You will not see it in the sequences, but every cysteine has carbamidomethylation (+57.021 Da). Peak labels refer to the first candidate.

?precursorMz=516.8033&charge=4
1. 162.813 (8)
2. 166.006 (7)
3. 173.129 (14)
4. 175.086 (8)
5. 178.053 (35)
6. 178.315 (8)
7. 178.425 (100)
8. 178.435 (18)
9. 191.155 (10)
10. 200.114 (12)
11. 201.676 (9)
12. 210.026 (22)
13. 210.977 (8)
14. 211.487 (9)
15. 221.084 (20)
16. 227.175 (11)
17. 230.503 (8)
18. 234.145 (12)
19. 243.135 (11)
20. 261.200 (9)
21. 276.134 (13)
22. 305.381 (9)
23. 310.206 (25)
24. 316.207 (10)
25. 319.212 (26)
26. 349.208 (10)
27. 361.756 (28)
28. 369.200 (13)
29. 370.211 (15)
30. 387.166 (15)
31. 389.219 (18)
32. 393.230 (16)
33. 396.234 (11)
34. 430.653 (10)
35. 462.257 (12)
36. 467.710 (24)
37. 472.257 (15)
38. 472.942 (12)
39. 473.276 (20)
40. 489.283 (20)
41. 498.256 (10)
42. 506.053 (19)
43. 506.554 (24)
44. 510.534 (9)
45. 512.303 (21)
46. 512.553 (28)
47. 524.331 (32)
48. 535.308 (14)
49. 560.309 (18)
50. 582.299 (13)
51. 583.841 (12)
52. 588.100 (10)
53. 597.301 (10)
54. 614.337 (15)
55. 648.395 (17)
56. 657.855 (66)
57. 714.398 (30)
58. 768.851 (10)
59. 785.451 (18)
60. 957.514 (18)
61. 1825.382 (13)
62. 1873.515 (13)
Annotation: 349.21 y3 +TTK, 535.31 y5 +VS, 648.40 y6 +L, 785.45 y7 +H, 393.23 y7 2+, 614.34 y12 2+, 657.86 y13 2+ +S, 714.40 y14 2+ +L, 200.11 b1 +[Carbamyl]-R, 396.23 b3 +PV, 524.33 b4 +K, 319.21 b5 2+ +L, 583.84 b11 2+, 472.94 b13 3+ +LH, 310.21 b5-H2O 2+, 512.30 parent-H2O 4+, 512.55 parent-NH3 4+, 473.28 b13 3+ 13C
Top candidate: [Carbamyl]-RPVKLLSGGNTLHLVSTTK
Estimated probability: 80%
Runners-up: anything else, probability 20%

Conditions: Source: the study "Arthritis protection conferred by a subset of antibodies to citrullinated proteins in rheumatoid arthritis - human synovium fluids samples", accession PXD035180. Organism(s): Homo sapiens. Recorded for this sample: material: synovial fluid, immunoprecipitated; clinical group: rheumatoid arthritis. Cleavage enzyme: trypsin. Measured on Orbitrap Fusion Lumos (HCD).